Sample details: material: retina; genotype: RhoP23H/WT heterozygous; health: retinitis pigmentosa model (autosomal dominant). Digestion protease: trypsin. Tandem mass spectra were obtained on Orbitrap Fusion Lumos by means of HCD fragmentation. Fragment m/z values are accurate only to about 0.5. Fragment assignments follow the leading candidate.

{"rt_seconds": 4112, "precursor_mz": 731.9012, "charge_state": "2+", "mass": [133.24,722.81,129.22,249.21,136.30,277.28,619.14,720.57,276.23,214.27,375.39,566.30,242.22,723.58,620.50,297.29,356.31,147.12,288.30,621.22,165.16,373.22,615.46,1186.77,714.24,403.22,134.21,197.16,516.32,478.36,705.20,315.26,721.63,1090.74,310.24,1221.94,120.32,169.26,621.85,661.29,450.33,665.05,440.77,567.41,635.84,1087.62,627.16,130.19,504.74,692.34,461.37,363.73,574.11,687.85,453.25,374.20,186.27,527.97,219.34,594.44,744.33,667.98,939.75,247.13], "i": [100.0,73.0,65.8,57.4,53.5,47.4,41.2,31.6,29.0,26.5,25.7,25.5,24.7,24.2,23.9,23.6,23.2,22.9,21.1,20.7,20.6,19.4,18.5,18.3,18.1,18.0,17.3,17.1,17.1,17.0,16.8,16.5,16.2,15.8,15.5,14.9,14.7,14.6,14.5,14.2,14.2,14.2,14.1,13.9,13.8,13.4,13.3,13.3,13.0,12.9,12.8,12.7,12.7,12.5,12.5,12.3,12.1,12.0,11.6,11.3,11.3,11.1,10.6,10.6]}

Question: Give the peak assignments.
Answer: 214.27 is a2 | 242.22 is b2 | 288.30 is y2 | 356.31 is b3-NH3 | 373.22 is b3 | 403.22 is y3 | 516.32 is y4 | 615.46 is y5 | 667.98 is y12++ | 722.81 is precursor-H2O++ | 1090.74 is y10 | 1221.94 is y11

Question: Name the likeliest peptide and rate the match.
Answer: QLMSTSSLVLDLR
ID confidence: 99%

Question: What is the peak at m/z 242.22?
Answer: m/z 242.22 represents b2, namely the first 2 residues (QL), charge 1+.

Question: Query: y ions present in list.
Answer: y2, y3, y4, y5, y10, y11 and y12.